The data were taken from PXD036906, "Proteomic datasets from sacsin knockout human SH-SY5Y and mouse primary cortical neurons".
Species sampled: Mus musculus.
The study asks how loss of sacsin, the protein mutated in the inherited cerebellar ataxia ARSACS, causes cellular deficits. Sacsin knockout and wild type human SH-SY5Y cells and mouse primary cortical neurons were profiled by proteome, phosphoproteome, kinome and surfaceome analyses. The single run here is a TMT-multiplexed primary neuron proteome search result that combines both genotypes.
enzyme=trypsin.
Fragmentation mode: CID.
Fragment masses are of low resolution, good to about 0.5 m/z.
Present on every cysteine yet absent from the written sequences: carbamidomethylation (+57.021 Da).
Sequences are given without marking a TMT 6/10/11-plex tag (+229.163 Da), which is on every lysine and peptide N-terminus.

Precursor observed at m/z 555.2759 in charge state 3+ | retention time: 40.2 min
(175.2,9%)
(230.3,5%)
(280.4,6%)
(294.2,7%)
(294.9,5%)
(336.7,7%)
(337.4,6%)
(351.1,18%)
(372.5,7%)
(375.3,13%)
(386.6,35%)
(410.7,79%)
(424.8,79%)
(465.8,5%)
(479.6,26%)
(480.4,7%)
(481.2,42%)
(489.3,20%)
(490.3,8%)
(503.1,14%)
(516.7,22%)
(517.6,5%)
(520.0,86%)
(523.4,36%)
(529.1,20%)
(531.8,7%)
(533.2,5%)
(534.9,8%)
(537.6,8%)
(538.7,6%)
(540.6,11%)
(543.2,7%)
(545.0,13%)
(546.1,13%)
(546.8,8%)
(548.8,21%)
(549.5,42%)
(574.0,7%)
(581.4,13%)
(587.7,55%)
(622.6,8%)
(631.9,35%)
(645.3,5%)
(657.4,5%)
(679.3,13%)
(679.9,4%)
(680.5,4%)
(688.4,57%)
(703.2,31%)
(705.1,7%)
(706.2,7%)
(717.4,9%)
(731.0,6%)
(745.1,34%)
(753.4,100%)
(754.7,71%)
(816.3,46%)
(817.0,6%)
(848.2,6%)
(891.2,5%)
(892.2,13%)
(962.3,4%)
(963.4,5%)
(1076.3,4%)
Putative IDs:
1) DFLPDGSEAQAER (99%)
Elemental formula: C68[13C]4H111N18[15N]O26
Calculated monoisotopic mass: 1662.8052 Da
Explained intensity: 17%
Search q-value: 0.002
Protein's organism: Mus musculus
Observed mass: 1662.806 Da
Residues whose order the peaks leave open: D1-P4, D5-S7, A11-E12
Fragment annotation:
m/z 175.2: y1+
m/z 375.3: y3+
m/z 481.2: b7++
m/z 503.1: y4+
m/z 549.5: precursor-H2O+++
m/z 574.0: y5+
m/z 581.4: b9++
m/z 645.3: b10++
m/z 703.2: y6+
m/z 745.1: b12++
m/z 962.3: y9+